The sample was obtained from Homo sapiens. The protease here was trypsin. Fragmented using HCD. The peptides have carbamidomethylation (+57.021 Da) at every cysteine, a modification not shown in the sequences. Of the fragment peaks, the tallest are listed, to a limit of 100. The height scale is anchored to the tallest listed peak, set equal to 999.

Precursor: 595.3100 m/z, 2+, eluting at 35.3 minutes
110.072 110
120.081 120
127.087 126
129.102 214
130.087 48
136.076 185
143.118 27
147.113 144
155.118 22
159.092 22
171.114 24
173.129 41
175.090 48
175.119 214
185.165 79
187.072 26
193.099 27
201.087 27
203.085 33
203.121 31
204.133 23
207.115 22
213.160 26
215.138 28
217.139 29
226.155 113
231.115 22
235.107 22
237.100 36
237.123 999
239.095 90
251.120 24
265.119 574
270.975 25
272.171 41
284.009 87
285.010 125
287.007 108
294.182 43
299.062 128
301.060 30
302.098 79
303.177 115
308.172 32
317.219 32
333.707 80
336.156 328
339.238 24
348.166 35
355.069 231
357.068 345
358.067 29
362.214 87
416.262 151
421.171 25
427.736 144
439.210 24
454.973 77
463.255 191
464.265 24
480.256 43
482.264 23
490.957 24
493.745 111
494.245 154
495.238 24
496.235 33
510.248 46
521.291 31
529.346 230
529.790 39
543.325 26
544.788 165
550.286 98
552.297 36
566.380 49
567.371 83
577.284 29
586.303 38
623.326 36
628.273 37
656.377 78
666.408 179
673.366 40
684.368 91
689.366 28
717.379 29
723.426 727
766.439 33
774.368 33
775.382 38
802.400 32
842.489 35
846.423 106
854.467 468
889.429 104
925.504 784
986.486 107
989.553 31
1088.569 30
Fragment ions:
175.12,y1
303.18,y2
416.26,y3
529.35,y4
666.41,y5
333.71,y5²⁺
723.43,y6
362.21,y6²⁺
854.47,y7
427.74,y7²⁺
925.50,y8
463.26,y8²⁺
1088.57,y9
544.79,y9²⁺
265.12,b2
336.16,b3
774.37,b7
237.12,a2
586.30,prec-H2O²⁺
175.09,int AM-CO
203.09,int AM
207.12,int YA-CO
235.11,int YA
308.17,int GHL
439.21,int MGHL
110.07,imm H
136.08,imm Y
Assignment: TYAMGHLIQR
Conf.: 99%
Modifications: none | Molecular formula: C52H84N16O14S | Calculated monoisotopic mass: 1188.6074 Da | Matched intensity: 57% | Backbone bonds with an ion: 9 of 9 | Source protein: Tumor necrosis factor ligand superfamily member 13B (TNFSF13B, Q9Y275) | Residues: 205-214 | Taxon: Homo sapiens